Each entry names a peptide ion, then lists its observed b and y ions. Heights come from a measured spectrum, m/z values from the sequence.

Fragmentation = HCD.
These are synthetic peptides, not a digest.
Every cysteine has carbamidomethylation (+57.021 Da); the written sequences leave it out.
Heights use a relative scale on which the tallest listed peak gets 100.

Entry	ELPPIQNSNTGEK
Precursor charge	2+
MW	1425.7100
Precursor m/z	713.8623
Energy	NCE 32
|m/z|intensity (%)|Ion|
|---|---|---|
|147.113|2|y1|
|243.134|3|b2|
|544.273|8|y10^2|
|592.799|100|y11^2|
|749.342|3|y7|
|877.401|4|y8|
|990.485|2|y9|
|1087.538|10|y10|
|1184.591|5|y11|
//

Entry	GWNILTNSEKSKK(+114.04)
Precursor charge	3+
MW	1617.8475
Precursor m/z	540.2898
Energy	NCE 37
|m/z|intensity (%)|Ion|
|---|---|---|
|244.108|100|b2|
|261.156|63|y1|
|358.151|30|b3|
|389.251|37|y2|
|410.730|16|y6^2|
|467.751|23|y7^2|
|476.283|48|y3|
|518.275|61|y8^2|
|574.817|60|y9^2|
|604.378|32|y4|
|631.359|10|y10^2|
|679.857|11|b12^2|
|688.381|20|y11^2|
|733.420|21|y5|
|820.452|41|y6|
|934.495|36|y7|
|1035.543|60|y8|
|1148.627|31|y9|
//

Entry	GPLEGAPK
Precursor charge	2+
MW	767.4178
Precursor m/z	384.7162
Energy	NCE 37
|m/z|intensity (%)|Ion|
|---|---|---|
|147.113|12|y1|
|155.081|41|b2|
|244.166|100|y2|
|268.166|3|b3|
|315.203|5|y3|
|356.205|3|y7^2|
|372.224|15|y4|
|397.208|2|b4|
|501.267|15|y5|
|614.351|16|y6|
//

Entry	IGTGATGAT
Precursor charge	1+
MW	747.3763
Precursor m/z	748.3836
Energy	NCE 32
|m/z|intensity (%)|Ion|
|---|---|---|
|120.066|19|y1|
|191.103|43|y2|
|272.160|38|b3|
|329.182|32|b4|
|349.172|100|y4|
|400.219|81|b5|
|477.230|30|y6|
|501.267|65|b6|
|558.288|32|b7|
|578.278|41|y7|
|629.325|73|b8|
|635.299|35|y8|
//

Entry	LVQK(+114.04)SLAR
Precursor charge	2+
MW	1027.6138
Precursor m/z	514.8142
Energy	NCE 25
|m/z|intensity (%)|Ion|
|---|---|---|
|175.119|10|y1|
|213.160|36|b2|
|246.156|14|y2|
|341.218|13|b3|
|359.240|6|y3|
|408.738|65|y6^2|
|446.272|28|y4|
|458.272|39|y7^2|
|583.356|9|b4|
|670.388|4|b5|
|688.410|42|y5|
|783.472|4|b6|
|816.469|100|y6|
|854.509|8|b7|
|915.537|5|y7|
//

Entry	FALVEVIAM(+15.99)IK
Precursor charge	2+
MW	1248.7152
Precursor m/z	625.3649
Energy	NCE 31
|m/z|intensity (%)|Ion|
|---|---|---|
|147.113|4|y1|
|219.113|88|b2|
|260.197|5|y2|
|332.197|61|b3|
|407.232|13|y3|
|431.265|6|b4|
|478.269|28|y4|
|560.308|8|b5|
|591.353|32|y5|
|690.422|39|y6|
|819.464|100|y7|
|918.533|57|y8|
|1031.617|22|y9|
|1102.654|6|y10|
//

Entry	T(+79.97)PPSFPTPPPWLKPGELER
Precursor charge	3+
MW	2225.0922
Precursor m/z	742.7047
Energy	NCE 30
|m/z|intensity (%)|Ion|
|---|---|---|
|175.119|6|y1|
|350.685|4|y6^2|
|414.732|5|y7^2|
|417.246|3|y3|
|612.840|8|y10^2|
|661.367|20|y11^2|
|700.362|62|y6|
|709.893|100|y12^2|
|760.417|4|y13^2|
|808.943|63|y14^2|
|828.457|16|y7|
|882.478|18|y15^2|
|925.994|29|y16^2|
|941.541|6|y8|
|974.520|63|y17^2|
|1127.621|5|y9|
|1224.674|8|y10|
|1321.726|7|y11|
|1418.779|5|y12|
//

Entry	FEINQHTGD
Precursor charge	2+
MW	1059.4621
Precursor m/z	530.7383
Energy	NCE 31
|m/z|intensity (%)|Ion|
|---|---|---|
|134.045|5|y1|
|191.066|3|y2|
|277.118|100|b2|
|292.114|5|y3|
|336.141|1|y6^2|
|390.202|3|b3|
|392.683|5|y7^2|
|429.173|38|y4|
|504.245|1|b4|
|557.231|9|y5|
|671.274|41|y6|
|769.363|1|b6|
|784.358|59|y7|
|913.401|15|y8|
//

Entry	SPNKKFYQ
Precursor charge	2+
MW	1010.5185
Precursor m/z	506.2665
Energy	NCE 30
|m/z|intensity (%)|Ion|
|---|---|---|
|147.076|100|y1|
|185.092|15|b2|
|310.140|21|y2|
|414.224|18|y6^2|
|427.230|6|b4|
|433.232|12|b7^2|
|462.751|76|y7^2|
|555.325|9|b5|
|585.303|12|y4|
|702.393|15|b6|
|713.398|15|y5|
|827.441|21|y6|
|865.457|24|b7|
//

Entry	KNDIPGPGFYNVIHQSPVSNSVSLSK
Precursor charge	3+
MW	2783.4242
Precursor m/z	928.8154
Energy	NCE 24
|m/z|intensity (%)|Ion|
|---|---|---|
|358.172|7|b3|
|471.256|40|b4|
|685.357|13|y13^2|
|776.899|13|b14^2|
|840.928|13|b15^2|
|884.444|13|b16^2|
|1017.557|13|y10|
|1104.589|13|y11|
|1157.595|100|y22^2|
|1232.648|7|y12|
|1369.707|7|y13|
|1415.732|7|b13|
//